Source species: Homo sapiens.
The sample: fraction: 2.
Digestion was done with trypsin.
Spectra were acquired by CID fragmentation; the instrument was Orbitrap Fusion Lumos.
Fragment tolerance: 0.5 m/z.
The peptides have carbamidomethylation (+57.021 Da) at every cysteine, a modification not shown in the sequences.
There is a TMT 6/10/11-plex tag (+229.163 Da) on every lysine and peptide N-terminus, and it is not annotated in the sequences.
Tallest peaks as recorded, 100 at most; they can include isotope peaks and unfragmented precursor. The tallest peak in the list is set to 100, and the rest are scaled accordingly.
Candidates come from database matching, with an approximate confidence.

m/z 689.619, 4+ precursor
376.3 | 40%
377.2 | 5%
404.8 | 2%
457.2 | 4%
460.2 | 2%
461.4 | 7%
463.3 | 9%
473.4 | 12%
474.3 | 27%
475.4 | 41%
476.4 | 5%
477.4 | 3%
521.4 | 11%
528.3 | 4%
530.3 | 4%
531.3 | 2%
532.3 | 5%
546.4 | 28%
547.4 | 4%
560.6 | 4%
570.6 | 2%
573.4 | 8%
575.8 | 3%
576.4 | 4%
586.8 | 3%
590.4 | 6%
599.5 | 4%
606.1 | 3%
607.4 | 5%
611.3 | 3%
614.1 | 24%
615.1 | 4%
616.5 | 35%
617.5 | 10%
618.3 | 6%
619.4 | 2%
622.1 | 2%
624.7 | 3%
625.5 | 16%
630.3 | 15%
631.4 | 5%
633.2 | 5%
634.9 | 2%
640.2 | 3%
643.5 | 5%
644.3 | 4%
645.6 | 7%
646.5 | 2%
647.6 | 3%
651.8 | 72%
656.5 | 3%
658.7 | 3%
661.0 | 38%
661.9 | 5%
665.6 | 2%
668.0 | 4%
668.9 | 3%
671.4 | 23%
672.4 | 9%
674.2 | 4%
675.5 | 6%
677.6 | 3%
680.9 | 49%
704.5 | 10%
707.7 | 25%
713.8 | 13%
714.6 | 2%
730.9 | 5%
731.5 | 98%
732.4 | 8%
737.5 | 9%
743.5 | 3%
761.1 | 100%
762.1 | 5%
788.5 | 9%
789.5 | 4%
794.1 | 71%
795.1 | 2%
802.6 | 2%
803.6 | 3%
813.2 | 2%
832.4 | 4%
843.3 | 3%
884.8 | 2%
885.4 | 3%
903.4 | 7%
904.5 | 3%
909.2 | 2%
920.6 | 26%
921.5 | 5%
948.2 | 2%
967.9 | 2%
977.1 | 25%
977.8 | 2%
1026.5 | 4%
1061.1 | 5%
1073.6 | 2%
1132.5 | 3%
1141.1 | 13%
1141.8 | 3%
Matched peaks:
376.3: y1+
377.2: y1+ M+1
475.4: y2+
476.4: y2+ M+1
521.4: b3+
546.4: y3+
547.4: y3+ M+1
617.5: y4+
704.5: y5+
803.6: y6+
920.6: b15++
977.1: b16++
1141.1: b20++
Proposed sequence: GHPATDLPTEEDFEALVSAAVK, probability 99%
Share of listed intensity explained: 20%
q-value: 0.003
Source protein: DNA-binding protein SMUBP-2 (IGHMBP2, P38935)
Location: 871-892
Measured neutral mass: 2754.447 Da